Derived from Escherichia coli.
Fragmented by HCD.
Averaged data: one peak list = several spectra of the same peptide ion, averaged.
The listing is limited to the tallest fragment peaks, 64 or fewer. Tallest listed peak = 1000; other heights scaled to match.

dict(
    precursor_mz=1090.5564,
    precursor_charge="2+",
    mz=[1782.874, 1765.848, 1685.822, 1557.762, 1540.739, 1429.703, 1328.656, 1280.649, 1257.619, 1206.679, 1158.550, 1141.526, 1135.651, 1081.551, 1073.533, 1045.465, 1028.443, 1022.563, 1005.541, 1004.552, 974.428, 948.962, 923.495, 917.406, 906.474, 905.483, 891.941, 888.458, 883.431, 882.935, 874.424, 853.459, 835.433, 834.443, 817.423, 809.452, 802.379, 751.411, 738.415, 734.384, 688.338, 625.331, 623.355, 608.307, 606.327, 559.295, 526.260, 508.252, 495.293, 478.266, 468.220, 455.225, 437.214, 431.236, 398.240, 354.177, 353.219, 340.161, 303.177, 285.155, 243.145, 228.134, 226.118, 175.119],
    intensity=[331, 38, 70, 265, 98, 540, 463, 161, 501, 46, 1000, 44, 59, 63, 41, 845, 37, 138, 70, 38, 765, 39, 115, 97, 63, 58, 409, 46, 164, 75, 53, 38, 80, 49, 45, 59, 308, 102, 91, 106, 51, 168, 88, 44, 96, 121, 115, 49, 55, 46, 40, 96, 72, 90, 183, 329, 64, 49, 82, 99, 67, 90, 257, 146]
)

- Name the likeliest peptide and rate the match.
  LGLNPQQTAVLAGDNEQQQR - confident

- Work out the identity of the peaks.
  [(175.119, "y1+"), (303.177, "y2+"), (431.236, "y3+"), (559.295, "y4+"), (688.338, "y5+"), (802.379, "y6+"), (917.406, "y7+"), (974.428, "y8+"), (1045.465, "y9+"), (1158.550, "y10+"), (1257.619, "y11+"), (1328.656, "y12+"), (1429.703, "y13+"), (1557.762, "y14+"), (1685.822, "y15+"), (1782.874, "y16+"), (891.941, "y16++"), (948.962, "y17++"), (398.240, "b4+"), (495.293, "b5+"), (623.355, "b6+"), (751.411, "b7+"), (923.495, "b9+"), (1022.563, "b10+"), (1135.651, "b11+"), (1206.679, "b12+"), (1028.443, "y9-NH3+"), (1141.526, "y10-NH3+"), (1540.739, "y14-NH3+"), (1765.848, "y16-NH3+"), (882.935, "y16-H2O++"), (883.431, "y16-NH3++"), (478.266, "b5-NH3+"), (606.327, "b6-NH3+"), (734.384, "b7-NH3+"), (834.443, "b8-H2O+"), (835.433, "b8-NH3+"), (905.483, "b9-H2O+"), (906.474, "b9-NH3+"), (1004.552, "b10-H2O+"), (1081.551, "precursor-H2O++"), (226.118, "internal PQ"), (228.134, "internal LN"), (285.155, "internal GLN"), (340.161, "internal NPQ"), (354.177, "internal PQQ"), (455.225, "internal PQQT"), (468.220, "internal NPQQ"), (526.260, "internal PQQTA"), (625.331, "internal PQQTAV")]